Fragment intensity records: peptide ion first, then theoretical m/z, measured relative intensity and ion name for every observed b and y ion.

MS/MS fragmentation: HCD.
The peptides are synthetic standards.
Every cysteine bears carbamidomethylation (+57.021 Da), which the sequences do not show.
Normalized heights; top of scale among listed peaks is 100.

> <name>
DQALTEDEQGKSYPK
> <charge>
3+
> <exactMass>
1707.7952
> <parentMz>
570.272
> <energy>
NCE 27
147.113	2 "y1+"
244.093	59 "b2+"
244.166	17 "y2+"
315.130	29 "b3+"
407.229	2 "y3+"
428.214	2 "b4+"
468.743	2 "y8++"
494.261	4 "y4+"
526.256	12 "y9++"
590.778	19 "y10++"
622.356	1 "y5+"
641.302	86 "y11++"
679.377	5 "y6+"
697.844	58 "y12++"
733.362	100 "y13++"
807.436	3 "y7+"
936.479	3 "y8+"
1051.505	5 "y9+"
1180.548	2 "y10+"
1281.596	3 "y11+"

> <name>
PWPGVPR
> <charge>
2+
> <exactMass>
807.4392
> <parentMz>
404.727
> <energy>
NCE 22
263.161	5 "y5++"
284.139	41 "b2+"
356.200	4 "y6++"
428.262	2 "y4+"
525.314	100 "y5+"
711.394	3 "y6+"

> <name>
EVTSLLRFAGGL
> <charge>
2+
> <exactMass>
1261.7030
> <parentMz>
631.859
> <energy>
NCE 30
132.102	29 "y1+"
189.123	27 "y2+"
229.118	40 "b2+"
246.145	21 "y3+"
317.182	4 "y4+"
330.166	4 "b3+"
417.198	3 "b4+"
423.763	3 "y8++"
464.250	5 "y5+"
517.803	4 "y10++"
620.352	45 "y6+"
733.436	87 "y7+"
799.467	11 "b7+"
846.520	40 "y8+"
933.552	52 "y9+"
946.536	5 "b8+"
1017.573	18 "b9+"
1034.599	100 "y10+"
1074.594	9 "b10+"
1131.616	6 "b11+"

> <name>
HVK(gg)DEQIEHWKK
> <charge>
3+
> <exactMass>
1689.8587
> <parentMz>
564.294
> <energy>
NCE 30
147.113	97 "y1+"
237.135	95 "b2+"
275.208	36 "y2+"
299.677	11 "y4++"
362.175	24 "b5++"
420.740	21 "y6++"
426.204	65 "b6++"
461.287	57 "y3+"
479.272	13 "b3+"
482.746	25 "b7++"
484.769	23 "y7++"
547.267	24 "b8++"
549.291	37 "y8++"
594.299	50 "b4+"
598.346	78 "y4+"
606.804	14 "y9++"
615.797	78 "b9++"
708.836	51 "b10++"
723.342	33 "b5+"
727.389	100 "y5+"
727.873	97 "y10++"
772.884	86 "b11++"
777.407	41 "y11++"
840.473	73 "y6+"
851.401	69 "b6+"
964.485	24 "b7+"
968.531	15 "y7+"
1093.527	43 "b8+"

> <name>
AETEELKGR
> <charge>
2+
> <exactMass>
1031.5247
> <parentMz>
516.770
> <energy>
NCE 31
175.119	8 "y1+"
201.087	61 "b2+"
232.140	18 "y2+"
302.135	10 "b3+"
360.235	22 "y3+"
366.206	6 "y6++"
416.730	79 "y7++"
473.319	22 "y4+"
481.251	12 "y8++"
602.362	45 "y5+"
731.405	39 "y6+"
832.452	100 "y7+"

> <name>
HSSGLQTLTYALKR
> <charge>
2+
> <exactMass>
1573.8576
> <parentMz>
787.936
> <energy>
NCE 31
175.119	38 "y1+"
225.098	100 "b2+"
312.130	6 "b3+"
369.152	12 "b4+"
482.236	25 "b5+"
610.294	19 "b6+"
650.398	19 "y5+"
675.891	12 "y12++"
711.342	6 "b7+"
719.407	31 "y13++"
751.446	25 "y6+"
864.530	12 "y7+"
965.578	50 "y8+"
1093.636	38 "y9+"
1159.574	6 "b11+"
1206.720	6 "y10+"
1263.742	31 "y11+"
1350.774	100 "y12+"
1400.753	6 "b13+"
1437.806	56 "y13+"

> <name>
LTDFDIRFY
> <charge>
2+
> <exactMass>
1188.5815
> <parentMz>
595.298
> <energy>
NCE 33
182.081	4 "y1+"
215.139	22 "b2+"
329.150	4 "y2+"
330.166	9 "b3+"
430.719	2 "y6++"
485.251	15 "y3+"
592.261	2 "b5+"
598.335	97 "y4+"
713.362	39 "y5+"
860.430	47 "y6+"
861.446	19 "b7+"
975.457	100 "y7+"
1076.505	46 "y8+"

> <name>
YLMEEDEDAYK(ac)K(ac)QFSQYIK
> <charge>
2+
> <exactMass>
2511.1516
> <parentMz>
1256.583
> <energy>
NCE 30
147.113	19 "y1+"
260.197	24 "y2+"
277.155	100 "b2+"
408.195	20 "b3+"
423.260	36 "y3+"
537.238	16 "b4+"
551.319	20 "y4+"
638.351	65 "y5+"
666.280	9 "b5+"
781.307	13 "b6+"
785.419	62 "y6+"
910.350	7 "b7+"
913.478	72 "y7+"
1025.377	11 "b8+"
1083.583	92 "y8+"
1096.414	15 "b9+"
1253.689	68 "y9+"
1259.477	7 "b10+"
1416.752	43 "y10+"
1429.583	2 "b11+"
1487.789	23 "y11+"
1602.816	18 "y12+"
1731.859	6 "y13+"
1846.886	9 "y14+"
1975.928	5 "y15+"

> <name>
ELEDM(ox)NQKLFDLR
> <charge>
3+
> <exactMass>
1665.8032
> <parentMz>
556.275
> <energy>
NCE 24
175.119	2 "y1+"
243.134	10 "b2+"
275.653	4 "y4++"
288.203	57 "y2+"
332.195	2 "y5++"
396.242	10 "y6++"
403.230	12 "y3+"
460.272	3 "y7++"
517.293	18 "y8++"
550.298	29 "y4+"
590.811	26 "y9++"
648.324	96 "y10++"
663.382	18 "y5+"
712.846	100 "y11++"
769.388	4 "y12++"
791.477	2 "y6+"

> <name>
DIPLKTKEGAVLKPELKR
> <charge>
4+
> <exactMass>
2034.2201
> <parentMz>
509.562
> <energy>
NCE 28
175.119	1 "y1+"
229.118	6 "b2+"
321.700	3 "y5++"
532.998	5 "y14+++"
555.853	3 "y10++"
570.693	5 "y15+++"
603.044	100 "y16+++"
620.375	2 "y11++"
642.393	7 "y5+"
734.946	3 "y13++"
798.993	4 "y14++"

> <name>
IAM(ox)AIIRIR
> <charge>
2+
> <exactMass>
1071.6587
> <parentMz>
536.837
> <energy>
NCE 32
175.119	100 "y1+"
185.128	44 "b2+"
288.203	12 "y2+"
332.164	19 "b3+"
371.258	12 "y6++"
403.201	12 "b4+"
444.304	12 "y3+"
444.776	31 "y7++"
480.295	44 "y8++"
557.388	38 "y4+"
670.472	12 "y5+"
741.509	19 "y6+"
785.470	12 "b7+"
888.545	6 "y7+"
898.554	12 "b8+"

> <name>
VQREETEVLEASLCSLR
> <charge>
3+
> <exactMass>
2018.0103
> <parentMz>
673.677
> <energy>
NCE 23
175.119	13 "y1+"
228.134	2 "b2+"
288.203	10 "y2+"
324.679	4 "y5++"
368.195	6 "y6++"
375.235	24 "y3+"
403.713	10 "y7++"
436.709	31 "b7++"
468.234	10 "y8++"
486.243	71 "b8++"
524.776	20 "y9++"
535.266	91 "y4+"
542.785	57 "b9++"
574.311	4 "y10++"
607.307	76 "b10++"
642.321	8 "b5+"
642.825	41 "b11++"
648.350	50 "y5+"
686.341	22 "b12++"
735.382	100 "y6+"
742.883	2 "b13++"
743.368	7 "b6+"
806.419	99 "y7+"
822.898	5 "b14++"
872.411	48 "b7+"
896.449	23 "y15++"
935.461	83 "y8+"
971.479	76 "b8+"
1048.546	27 "y9+"
1084.563	26 "b9+"
1213.606	9 "b10+"
1284.643	2 "b11+"

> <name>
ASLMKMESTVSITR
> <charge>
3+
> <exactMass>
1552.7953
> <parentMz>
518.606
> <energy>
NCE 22
159.076	11 "b2+"
175.119	2 "y1+"
238.645	7 "y4++"
272.160	4 "b3+"
276.167	9 "y2+"
288.179	9 "y5++"
338.703	2 "y6++"
382.219	1 "y7++"
389.251	13 "y3+"
396.193	3 "b7++"
403.201	2 "b4+"
439.709	1 "b8++"
476.283	100 "y4+"
490.233	5 "b9++"
512.261	2 "y9++"
539.767	2 "b10++"
575.351	27 "y5+"
576.308	6 "y10++"
583.283	4 "b11++"
641.828	23 "y11++"
662.336	2 "b6+"
676.399	5 "y6+"
698.370	40 "y12++"
741.886	13 "y13++"
763.431	3 "y7+"
791.379	4 "b7+"
878.411	5 "b8+"
979.459	17 "b9+"
1023.514	2 "y9+"
1078.527	2 "b10+"